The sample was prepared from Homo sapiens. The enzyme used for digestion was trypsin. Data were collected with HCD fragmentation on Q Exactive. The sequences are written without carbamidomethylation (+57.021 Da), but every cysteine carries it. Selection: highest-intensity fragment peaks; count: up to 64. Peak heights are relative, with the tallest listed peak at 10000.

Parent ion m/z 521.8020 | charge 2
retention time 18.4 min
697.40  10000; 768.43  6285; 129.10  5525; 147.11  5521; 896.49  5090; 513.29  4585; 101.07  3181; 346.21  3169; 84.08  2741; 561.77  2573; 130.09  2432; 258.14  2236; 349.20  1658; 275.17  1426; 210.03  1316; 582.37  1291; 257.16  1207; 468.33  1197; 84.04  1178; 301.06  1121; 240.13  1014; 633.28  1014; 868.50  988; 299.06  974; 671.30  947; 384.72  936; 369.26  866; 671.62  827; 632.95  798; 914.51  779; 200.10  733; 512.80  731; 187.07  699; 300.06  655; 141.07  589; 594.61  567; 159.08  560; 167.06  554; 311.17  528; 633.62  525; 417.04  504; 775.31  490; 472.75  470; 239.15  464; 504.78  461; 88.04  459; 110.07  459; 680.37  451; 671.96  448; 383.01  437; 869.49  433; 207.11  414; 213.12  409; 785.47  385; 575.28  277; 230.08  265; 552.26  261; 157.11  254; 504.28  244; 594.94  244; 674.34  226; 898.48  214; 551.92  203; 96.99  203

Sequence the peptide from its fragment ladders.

The precursor is at m/z 521.8020, its charge is 2+, and its neutral mass is 1041.589 Da.

y ladder as read from the C-terminus, with water plus a proton (19.018) as the base:
y1 147.11: +128.09 = K
y2 275.17: +128.06 = Q
y3 346.21: +71.04 = A
y5 575.28: +229.07 = possibly D + N (order not shown)
y6 674.34: +99.06 = V
From the final y ion to the full peptide (MH+): 368.26 = an open gap

Reading from the N-terminal end, the b series starts at a proton (1.007):
b(n) 369.26: +368.25 = an open gap
b(n) 468.33: +99.07 = V
b(n) 582.37: +114.04 = N
b(n) 697.40: +115.03 = D
b(n) 768.43: +71.03 = A
b(n) 896.49: +128.06 = Q
Taking water and the last b ion from MH+ leaves 128.10 = K

Putting the steps together: [368.25]VNDAQK. This is not a full sequence.

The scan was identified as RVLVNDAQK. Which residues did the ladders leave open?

The gap of 368.25 is RVL, calculated 368.254.
The whole peptide comes to 1041.593 Da, against 1041.589 measured.

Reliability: near certain, 99%
Labelled peaks: {"147.11": "y1", "275.17": "y2", "346.21": "y3", "575.28": "y5", "674.34": "y6", "369.26": "b3", "468.33": "b4", "582.37": "b5", "697.40": "b6", "349.20": "b6 2+", "768.43": "b7", "384.72": "b7 2+", "896.49": "b8", "129.10": "y1-H2O", "130.09": "y1-NH3", "257.16": "y2-H2O", "258.14": "y2-NH3", "239.15": "b2-NH3", "680.37": "b6-NH3", "868.50": "a8", "512.80": "precursor-H2O 2+", "513.29": "precursor-NH3 2+", "159.08": "int. DA-CO", "187.07": "int. DA", "200.10": "int. AQ", "230.08": "int. ND", "84.04": "Q-NH3 immonium", "84.08": "K-NH3 immonium", "88.04": "D immonium", "101.07": "Q immonium"}